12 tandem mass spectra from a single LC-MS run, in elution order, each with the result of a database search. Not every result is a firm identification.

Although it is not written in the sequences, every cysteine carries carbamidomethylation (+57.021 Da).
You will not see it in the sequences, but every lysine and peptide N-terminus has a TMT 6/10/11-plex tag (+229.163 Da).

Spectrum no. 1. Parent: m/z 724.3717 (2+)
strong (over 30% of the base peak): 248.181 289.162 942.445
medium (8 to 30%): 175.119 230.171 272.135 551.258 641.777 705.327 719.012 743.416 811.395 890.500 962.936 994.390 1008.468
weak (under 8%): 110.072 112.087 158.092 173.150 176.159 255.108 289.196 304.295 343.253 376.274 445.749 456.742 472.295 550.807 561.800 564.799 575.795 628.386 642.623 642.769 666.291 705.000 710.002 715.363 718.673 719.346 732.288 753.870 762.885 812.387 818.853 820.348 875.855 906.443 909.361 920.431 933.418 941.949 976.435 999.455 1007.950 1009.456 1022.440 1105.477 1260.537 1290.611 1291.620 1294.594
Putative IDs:
- LEGVDGGGSSGAGR 90%
Error: +1.6 ppm | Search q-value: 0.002 | Protein: Eukaryotic elongation factor 2 kinase (Eef2k, P70531) | Residues the ladder does not order: G3-V4, G6-G13
Interpreted peaks: 112.087 [Imm-R-NH3]; 158.092 [y1-NH3]; 175.119 [y1]; 230.171 [whole tag]; 343.253 [b1]; 472.295 [b2]; 628.386 [b4]; 705.327 [y9]; 715.363 [prec-H2O 2+]; 743.416 [b5]; 820.348 [y10]; 976.435 [y12]; 1105.477 [y13]

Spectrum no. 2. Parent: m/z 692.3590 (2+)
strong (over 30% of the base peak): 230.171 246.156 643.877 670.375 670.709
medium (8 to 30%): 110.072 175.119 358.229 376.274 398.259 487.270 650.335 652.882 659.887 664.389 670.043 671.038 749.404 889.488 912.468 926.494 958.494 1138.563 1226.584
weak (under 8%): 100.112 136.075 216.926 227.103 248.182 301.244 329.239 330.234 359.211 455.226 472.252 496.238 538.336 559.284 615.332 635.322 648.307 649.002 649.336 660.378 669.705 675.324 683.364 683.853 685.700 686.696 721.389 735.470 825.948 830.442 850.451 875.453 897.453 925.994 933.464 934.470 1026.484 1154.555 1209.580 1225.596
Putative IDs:
- QEYVYPEAR 99%
Error: +0.1 ppm | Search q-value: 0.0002 | Protein: Calcium uniporter protein (Mcu, A6K3V1) | Residues the ladder does not order: P6-E7
Interpreted peaks: 136.075 [Imm-Y]; 175.119 [y1]; 230.171 [whole tag]; 246.156 [y2]; 330.234 [a1]; 358.229 [b1]; 455.226 [y4-NH3]; 472.252 [y4]; 487.270 [b2]; 650.335 [b3]; 683.853 [prec-NH3 2+]; 749.404 [b4]; 897.453 [y7]; 912.468 [b5]; 1026.484 [y8]; 1138.563 [b7]

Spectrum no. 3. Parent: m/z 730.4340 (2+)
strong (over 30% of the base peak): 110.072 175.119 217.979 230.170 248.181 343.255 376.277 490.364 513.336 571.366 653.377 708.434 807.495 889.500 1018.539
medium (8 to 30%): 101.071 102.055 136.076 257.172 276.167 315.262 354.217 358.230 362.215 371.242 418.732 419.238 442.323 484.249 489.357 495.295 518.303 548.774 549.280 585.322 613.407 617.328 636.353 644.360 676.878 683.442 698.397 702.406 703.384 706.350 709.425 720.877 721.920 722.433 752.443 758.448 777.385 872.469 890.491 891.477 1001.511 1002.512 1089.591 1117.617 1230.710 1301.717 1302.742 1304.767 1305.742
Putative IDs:
- LVEHVPGQPVR 99%
Error: +1.7 ppm | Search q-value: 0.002 | Residues the ladder does not order: P6-Q8, P9-V10
Interpreted peaks: 101.071 [Imm-Q]; 102.055 [Imm-E]; 110.072 [Imm-H]; 175.119 [y1]; 230.170 [whole tag]; 315.262 [a1]; 343.255 [b1]; 354.217 [y3-NH3]; 371.242 [y3]; 442.323 [b2]; 571.366 [b3]; 585.322 [b9-NH3 2+]; 636.353 [y6-NH3]; 653.377 [y6]; 708.434 [b4]; 721.920 [prec-NH3 2+]; 752.443 [y7]; 807.495 [b5]; 872.469 [y8-NH3]; 889.500 [y8]; 1001.511 [y9-NH3]; 1018.539 [y9]; 1117.617 [y10]

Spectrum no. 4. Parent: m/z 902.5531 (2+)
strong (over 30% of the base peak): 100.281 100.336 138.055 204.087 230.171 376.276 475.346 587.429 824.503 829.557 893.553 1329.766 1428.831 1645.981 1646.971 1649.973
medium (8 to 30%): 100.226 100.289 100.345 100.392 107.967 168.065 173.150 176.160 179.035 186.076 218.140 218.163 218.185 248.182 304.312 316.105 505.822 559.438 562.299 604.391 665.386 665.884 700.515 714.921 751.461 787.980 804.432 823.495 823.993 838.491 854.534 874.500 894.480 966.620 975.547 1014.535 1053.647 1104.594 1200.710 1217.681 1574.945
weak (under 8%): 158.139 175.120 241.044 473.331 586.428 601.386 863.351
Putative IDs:
- KIEHSFEVK 99%
Error: +3.0 ppm | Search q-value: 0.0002 | Residues the ladder does not order: none
Interpreted peaks: 230.171 [whole tag]; 376.276 [y1]; 475.346 [y2]; 559.438 [a1]; 587.429 [b1]; 604.391 [y3]; 665.386 [b7 2+]; 665.884 [b7 2+ isotope]; 700.515 [b2]; 714.921 [b8 2+]; 751.461 [y4]; 829.557 [b3]; 838.491 [y5]; 893.553 [prec-H2O 2+]; 966.620 [b4]; 975.547 [y6]; 1053.647 [b5]; 1104.594 [y7]; 1200.710 [b6]; 1217.681 [y8]; 1329.766 [b7]; 1428.831 [b8]

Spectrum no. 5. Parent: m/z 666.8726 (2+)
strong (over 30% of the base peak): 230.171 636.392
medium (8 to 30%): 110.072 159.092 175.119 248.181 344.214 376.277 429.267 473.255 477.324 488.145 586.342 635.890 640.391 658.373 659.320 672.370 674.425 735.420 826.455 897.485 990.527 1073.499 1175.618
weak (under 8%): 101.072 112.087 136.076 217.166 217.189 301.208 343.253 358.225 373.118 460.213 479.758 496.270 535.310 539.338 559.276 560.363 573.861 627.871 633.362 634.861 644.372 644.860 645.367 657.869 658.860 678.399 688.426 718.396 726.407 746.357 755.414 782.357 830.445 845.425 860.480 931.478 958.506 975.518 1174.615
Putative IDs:
- QDADSVITVR 90%
Error: +4.4 ppm | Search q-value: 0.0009 | Protein: Golgi resident protein GCP60 (Acbd3, Q7TNY6) | Residues the ladder does not order: A3-D4, T8-V9
Interpreted peaks: 101.072 [Imm-Q]; 112.087 [Imm-R-NH3]; 175.119 [y1]; 230.171 [whole tag]; 358.225 [b1]; 473.255 [b2]; 657.869 [prec-H2O 2+]; 658.373 [prec-H2O 2+ isotope]; 659.320 [b4]; 674.425 [y6]; 746.357 [b5]; 845.425 [b6]; 860.480 [y8]; 958.506 [b7]; 975.518 [y9]

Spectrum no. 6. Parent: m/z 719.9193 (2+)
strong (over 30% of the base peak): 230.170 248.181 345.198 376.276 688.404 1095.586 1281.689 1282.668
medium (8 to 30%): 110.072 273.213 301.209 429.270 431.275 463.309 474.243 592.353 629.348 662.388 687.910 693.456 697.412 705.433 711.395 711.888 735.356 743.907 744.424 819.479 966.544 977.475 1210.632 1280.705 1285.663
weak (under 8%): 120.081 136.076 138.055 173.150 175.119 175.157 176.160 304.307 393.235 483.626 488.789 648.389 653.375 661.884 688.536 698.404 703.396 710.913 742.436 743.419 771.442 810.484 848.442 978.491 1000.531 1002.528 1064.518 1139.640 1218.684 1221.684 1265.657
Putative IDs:
- AQAELSSFK 90%
Error: +0.5 ppm | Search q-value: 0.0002 | Protein: Golgin B1 (Golgb1, G3V6A8) | Residues the ladder does not order: A3-E4, S6-F8
Interpreted peaks: 120.081 [Imm-F]; 230.170 [whole tag]; 273.213 [a1]; 301.209 [b1]; 376.276 [y1]; 429.270 [b2]; 629.348 [b4]; 697.412 [y4]; 710.913 [prec-H2O 2+]; 711.395 [prec-NH3 2+]; 742.436 [b5]; 810.484 [y5]

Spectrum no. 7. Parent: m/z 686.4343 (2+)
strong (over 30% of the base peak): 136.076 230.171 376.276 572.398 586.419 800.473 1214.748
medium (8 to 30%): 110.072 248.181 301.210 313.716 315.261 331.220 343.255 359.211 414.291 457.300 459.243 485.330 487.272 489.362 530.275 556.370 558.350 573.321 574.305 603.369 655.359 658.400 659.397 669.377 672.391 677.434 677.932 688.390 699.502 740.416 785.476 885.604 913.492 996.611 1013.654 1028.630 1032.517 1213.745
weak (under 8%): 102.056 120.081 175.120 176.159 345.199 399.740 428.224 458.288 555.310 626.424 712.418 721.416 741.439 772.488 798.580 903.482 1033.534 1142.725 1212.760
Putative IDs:
- EQSLLPVK 95%
Error: +0.1 ppm | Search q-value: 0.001 | Protein: Phosphatidylinositol-3,5-bisphosphate 3-phosphatase MTMR6 (Mtmr6, A0A0G2JXT6) | Residues the ladder does not order: P6-V7
Interpreted peaks: 102.056 [Imm-E]; 230.171 [whole tag]; 331.220 [a1]; 359.211 [b1]; 376.276 [y1]; 487.272 [b2]; 572.398 [y3]; 574.305 [b3]; 669.377 [b4-H2O]; 677.434 [prec-H2O 2+]; 677.932 [prec-NH3 2+]; 798.580 [y5]; 800.473 [b5]; 885.604 [y6]; 996.611 [b7]; 1013.654 [y7]

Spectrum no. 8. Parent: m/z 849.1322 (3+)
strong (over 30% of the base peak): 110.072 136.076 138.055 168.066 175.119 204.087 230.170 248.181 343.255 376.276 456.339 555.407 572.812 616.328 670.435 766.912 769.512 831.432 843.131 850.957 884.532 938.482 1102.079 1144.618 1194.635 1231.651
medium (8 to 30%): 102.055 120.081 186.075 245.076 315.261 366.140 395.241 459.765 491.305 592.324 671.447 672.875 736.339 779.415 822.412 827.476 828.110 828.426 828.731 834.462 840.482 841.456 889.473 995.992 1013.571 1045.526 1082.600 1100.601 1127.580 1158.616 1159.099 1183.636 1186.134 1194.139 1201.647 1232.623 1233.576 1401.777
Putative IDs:
- LLVDVDESTLSPEEQKER 99%
Error: +2.3 ppm | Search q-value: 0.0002 | Protein: Splicing factor 3B subunit 1 (Sf3b1, G3V7T6) | Residues the ladder does not order: V5-D6, P12-E13, Q15-E17
Interpreted peaks: 102.055 [Imm-E]; 175.119 [y1]; 230.170 [whole tag]; 245.076 [internal DE]; 315.261 [a1]; 343.255 [b1]; 395.241 [y4 2+]; 456.339 [b2]; 459.765 [y5 2+]; 555.407 [b3]; 572.812 [y7 2+]; 616.328 [y8 2+]; 670.435 [b4]; 672.875 [y9 2+]; 766.912 [y11 2+]; 831.432 [y12 2+]; 843.131 [prec-H2O 3+]; 884.532 [b6]; 938.482 [y14 2+]; 995.992 [y15 2+]; 1013.571 [b7]; 1045.526 [y16 2+]; 1082.600 [b8-H2O]; 1100.601 [b8]; 1102.079 [y17 2+]; 1127.580 [y7-NH3]; 1144.618 [y7]; 1183.636 [b9-H2O]; 1186.134 [b17 2+]; 1201.647 [b9]; 1231.651 [y8]; 1401.777 [b11]

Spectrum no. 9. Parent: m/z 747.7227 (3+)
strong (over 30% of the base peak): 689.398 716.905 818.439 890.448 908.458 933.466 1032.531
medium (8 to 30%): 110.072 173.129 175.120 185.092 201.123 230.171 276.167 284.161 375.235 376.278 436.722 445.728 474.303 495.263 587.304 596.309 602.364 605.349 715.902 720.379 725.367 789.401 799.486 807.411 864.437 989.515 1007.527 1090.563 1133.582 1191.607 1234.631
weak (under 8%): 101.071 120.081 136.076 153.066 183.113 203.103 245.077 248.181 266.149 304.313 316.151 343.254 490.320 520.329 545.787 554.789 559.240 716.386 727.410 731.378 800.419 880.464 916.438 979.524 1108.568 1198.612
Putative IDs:
- LFDDSTVTTVDESQVVTR 99%
Error: +3.9 ppm | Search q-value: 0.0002 | Protein: Ubiquitin carboxyl-terminal hydrolase 19 (Usp19, Q6J1Y9) | Residues the ladder does not order: none
Interpreted peaks: 101.071 [Imm-Q]; 120.081 [Imm-F]; 173.129 [internal TV-CO]; 175.120 [y1]; 183.113 [internal TV-H2O]; 185.092 [internal TT-H2O]; 201.123 [internal TV]; 203.103 [internal TT]; 230.171 [whole tag]; 245.077 [internal DE]; 276.167 [y2]; 316.151 [internal TVD]; 343.254 [b1]; 375.235 [y3]; 474.303 [y4]; 490.320 [b2]; 602.364 [y5]; 605.349 [b3]; 689.398 [y6]; 720.379 [b4]; 789.401 [b5-H2O]; 807.411 [b5]; 818.439 [y7]; 880.464 [a6]; 890.448 [b6-H2O]; 908.458 [b6]; 916.438 [y8-NH3]; 933.466 [y8]; 989.515 [b7-H2O]; 1007.527 [b7]; 1032.531 [y9]; 1090.563 [b8-H2O]; 1108.568 [b8]; 1133.582 [y10]; 1191.607 [b9-H2O]; 1234.631 [y11]

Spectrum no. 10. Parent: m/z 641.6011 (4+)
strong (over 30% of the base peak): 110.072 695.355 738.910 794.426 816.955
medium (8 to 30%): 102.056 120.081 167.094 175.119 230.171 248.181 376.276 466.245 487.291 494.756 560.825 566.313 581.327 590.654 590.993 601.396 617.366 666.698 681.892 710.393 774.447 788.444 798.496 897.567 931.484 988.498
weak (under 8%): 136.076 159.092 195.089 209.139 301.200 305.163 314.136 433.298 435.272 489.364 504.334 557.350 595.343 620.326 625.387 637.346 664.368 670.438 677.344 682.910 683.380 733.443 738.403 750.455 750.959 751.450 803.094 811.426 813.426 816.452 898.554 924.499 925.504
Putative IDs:
- EKQEFLEGGVGHVEMLFR 99%
Error: +3.2 ppm | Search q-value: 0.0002 | Protein: WD repeat domain phosphoinositide-interacting protein 3 (Wdr45b, Q2MCP5) | Residues the ladder does not order: E1-E4, L16-F17
Interpreted peaks: 102.056 [Imm-E]; 110.072 [Imm-H]; 120.081 [Imm-F]; 167.094 [internal GH-CO]; 175.119 [y1]; 195.089 [internal GH]; 230.171 [whole tag]; 305.163 [y2-NH3]; 435.272 [y3]; 466.245 [y7 2+]; 487.291 [b4 2+]; 494.756 [y8 2+]; 560.825 [b5 2+]; 566.313 [y4]; 590.654 [b12 3+]; 590.993 [b12 3+ isotope]; 617.366 [b6 2+]; 637.346 [prec-NH3 4+]; 666.698 [b14 3+]; 677.344 [y5-H2O]; 681.892 [b7 2+]; 695.355 [y5]; 710.393 [b8 2+]; 738.910 [b9 2+]; 788.444 [b10 2+]; 794.426 [y6]; 816.955 [b11 2+]; 931.484 [y7]; 988.498 [y8]

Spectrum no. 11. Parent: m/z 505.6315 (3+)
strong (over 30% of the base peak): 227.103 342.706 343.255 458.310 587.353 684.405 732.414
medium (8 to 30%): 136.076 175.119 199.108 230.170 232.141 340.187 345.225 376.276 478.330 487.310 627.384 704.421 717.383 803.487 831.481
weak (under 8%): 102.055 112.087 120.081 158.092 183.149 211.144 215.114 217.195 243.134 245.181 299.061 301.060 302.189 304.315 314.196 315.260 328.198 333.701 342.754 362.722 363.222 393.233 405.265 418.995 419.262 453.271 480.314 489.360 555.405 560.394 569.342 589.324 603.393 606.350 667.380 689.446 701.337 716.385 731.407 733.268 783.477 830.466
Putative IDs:
- LYPEVPEILGR 99%
Error: +1.3 ppm | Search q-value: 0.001 | Protein: Magnesium-dependent phosphatase 1 (Mdp1, D4A4U3) | Residues the ladder does not order: Y2-E4
Interpreted peaks: 102.055 [Imm-E]; 112.087 [Imm-R-NH3]; 136.076 [Imm-Y]; 158.092 [y1-NH3]; 175.119 [y1]; 199.108 [internal PE-CO]; 215.114 [y2-NH3]; 227.103 [internal PE]; 230.170 [whole tag]; 232.141 [y2]; 243.134 [internal EI]; 315.260 [a1]; 328.198 [y3-NH3]; 333.701 [y6-H2O 2+]; 340.187 [internal PEI]; 342.706 [y6 2+]; 343.255 [b1]; 345.225 [y3]; 453.271 [internal PEIL]; 458.310 [y4]; 569.342 [y5-H2O]; 587.353 [y5]; 667.380 [y6-NH3]; 684.405 [y6]; 704.421 [a4]; 732.414 [b4]; 783.477 [y7]; 803.487 [a5]; 831.481 [b5]

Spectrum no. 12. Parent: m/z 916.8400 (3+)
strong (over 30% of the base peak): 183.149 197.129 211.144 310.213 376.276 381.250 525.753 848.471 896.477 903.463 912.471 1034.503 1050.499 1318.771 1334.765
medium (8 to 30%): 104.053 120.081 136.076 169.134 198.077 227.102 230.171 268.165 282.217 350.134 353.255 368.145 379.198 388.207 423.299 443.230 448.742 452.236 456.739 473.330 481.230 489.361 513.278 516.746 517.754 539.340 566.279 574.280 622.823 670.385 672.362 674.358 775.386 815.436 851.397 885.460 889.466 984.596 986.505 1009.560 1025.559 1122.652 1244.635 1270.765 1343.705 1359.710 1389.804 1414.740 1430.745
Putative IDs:
- EVTDTQM(+15.99)PLVAPVILPEMYK 80%
- EVTDTQMPLVAPVILPEM(+15.99)YK 15%
The doubt is over which residue is modified.
Protein: Importin 9 (Ipo9, D4A857)
Interpreted peaks (top candidate): 104.053 [Imm-M]; 136.076 [Imm-Y]; 230.171 [whole tag]; 268.165 [internal VAP]; 310.213 [internal PLV]; 376.276 [y1]; 381.250 [internal PLVA]; 423.299 [internal PVIL]; 448.742 [y5 2+]; 539.340 [y2]; 670.385 [y3]; 674.358 [b4]; 885.460 [b6-H2O]; 896.477 [y5]; 903.463 [b6]; 986.505 [b7-CH4SO]; 1009.560 [y6]; 1050.499 [b7]; 1122.652 [y7]; 1318.771 [y9]; 1359.710 [b10]; 1389.804 [y10]; 1430.745 [b11]

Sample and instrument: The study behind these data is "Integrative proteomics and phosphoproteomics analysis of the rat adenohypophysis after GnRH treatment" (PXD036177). The biological source of the sample is Rattus norvegicus. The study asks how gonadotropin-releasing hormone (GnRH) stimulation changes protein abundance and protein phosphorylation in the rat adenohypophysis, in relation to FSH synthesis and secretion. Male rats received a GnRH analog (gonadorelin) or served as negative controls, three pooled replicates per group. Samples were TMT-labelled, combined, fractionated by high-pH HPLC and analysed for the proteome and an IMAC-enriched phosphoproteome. Recorded for this sample: material: adenohypophysis; multiplexed conditions: negative control and GnRH (gonadorelin) treated. The protease used was trypsin. Instrument: Q Exactive HF; fragmentation: HCD.